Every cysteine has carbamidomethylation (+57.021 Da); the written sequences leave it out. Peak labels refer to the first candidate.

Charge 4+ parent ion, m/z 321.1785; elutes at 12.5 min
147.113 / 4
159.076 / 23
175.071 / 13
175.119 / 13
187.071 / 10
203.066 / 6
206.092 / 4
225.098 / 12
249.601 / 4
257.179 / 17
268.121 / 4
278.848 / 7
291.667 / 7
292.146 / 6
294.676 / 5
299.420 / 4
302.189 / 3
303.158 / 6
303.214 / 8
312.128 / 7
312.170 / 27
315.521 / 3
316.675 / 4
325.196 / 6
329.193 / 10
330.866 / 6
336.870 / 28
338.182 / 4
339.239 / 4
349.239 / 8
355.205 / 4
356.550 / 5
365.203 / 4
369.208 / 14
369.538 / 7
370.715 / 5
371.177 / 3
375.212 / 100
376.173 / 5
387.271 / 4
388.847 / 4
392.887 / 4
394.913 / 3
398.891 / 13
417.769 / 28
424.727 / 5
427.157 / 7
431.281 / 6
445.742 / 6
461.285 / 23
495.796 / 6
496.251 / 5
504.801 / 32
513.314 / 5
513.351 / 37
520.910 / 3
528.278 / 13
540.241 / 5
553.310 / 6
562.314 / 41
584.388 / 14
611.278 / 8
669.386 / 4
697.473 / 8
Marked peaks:
159.08 b2+
175.07 int. SS
175.12 y1+
187.07 int. AD
203.07 int. DS
225.10 int. SH
257.18 y4++
278.85 y7+++
299.42 y11++++
303.21 y2+
312.13 int. SSH
316.68 precursor-H2O++++
336.87 y9+++
338.18 int. SHL
339.24 int. PLK
349.24 y6++
375.21 y10+++
376.17 b8-H2O++
398.89 y11+++
417.77 y7++
427.16 int. DSSH
461.29 y8++
495.80 y9-H2O++
504.80 y9++
513.35 y4+
553.31 y10-H2O++
562.31 y10++
584.39 y5+
697.47 y6+
Putative peptide: SADSSHLAPLKR
Confidence in the match: 0.99
Alternative assignments: nothing close
Elemental formula: C54H92N18O18; Error: +0.9 ppm; Matched intensity: 70%; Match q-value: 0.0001; Protein: PLU-1 family protein (TGME49_253750, S8F7G4); Location: 3923-3934; Protein's organism: Toxoplasma gondii; Stretches of unproven order: P9-L10

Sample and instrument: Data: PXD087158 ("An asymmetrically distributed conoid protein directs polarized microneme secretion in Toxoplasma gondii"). Taxonomy: Toxoplasma gondii ME49. Recorded for this sample: extract: streptavidin enrichment of biotinylated proteins, in-gel tryptic digest. Digestion protease: trypsin.